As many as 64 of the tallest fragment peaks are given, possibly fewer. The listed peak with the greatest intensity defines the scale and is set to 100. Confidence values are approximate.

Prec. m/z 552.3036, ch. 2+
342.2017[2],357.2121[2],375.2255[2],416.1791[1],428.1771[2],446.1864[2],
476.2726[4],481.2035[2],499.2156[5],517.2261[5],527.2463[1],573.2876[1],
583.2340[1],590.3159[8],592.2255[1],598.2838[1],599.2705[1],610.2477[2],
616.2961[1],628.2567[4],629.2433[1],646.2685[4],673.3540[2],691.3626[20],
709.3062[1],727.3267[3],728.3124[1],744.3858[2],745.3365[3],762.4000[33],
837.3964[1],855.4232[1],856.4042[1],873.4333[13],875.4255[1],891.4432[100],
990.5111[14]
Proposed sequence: LVEATNTEVK (firm, 99%)
Chemical formula: C47H82N12O18; Calculated monoisotopic mass: 1102.5870 Da; Share of listed intensity explained: 82%; Bond coverage: 7 of 9; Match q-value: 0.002; Neutral mass: 1102.593 Da; Peptide ends: one end was not made by the enzyme; Order taken from the database: E8-K10
Assignments:
| m/z | ion |
|---|---|
| 375.2255 | y3 +EVK |
| 476.2726 | y4 +T |
| 590.3159 | y5 +N |
| 691.3626 | y6 +T |
| 762.4000 | y7 +A |
| 891.4432 | y8 +E |
| 990.5111 | y9 +V |
| 342.2017 | b3 +LVE |
| 357.2121 | y3-H2O |
| 573.2876 | y5-NH3 |
| 673.3540 | y6-H2O |
| 744.3858 | y7-H2O |
| 873.4333 | y8-H2O |
| 416.1791 | int. EATN |
| 446.1864 | int. TNTE |

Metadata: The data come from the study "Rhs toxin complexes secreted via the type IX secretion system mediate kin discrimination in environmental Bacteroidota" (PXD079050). Organism of origin: Chryseobacterium nematophagum. Conditions of this sample: material: culture supernatant (secreted proteins); genotype: wild type; time: overnight culture; extract: TCA precipitation. Digestion enzyme: trypsin. Analysis was carried out on timsTOF HT.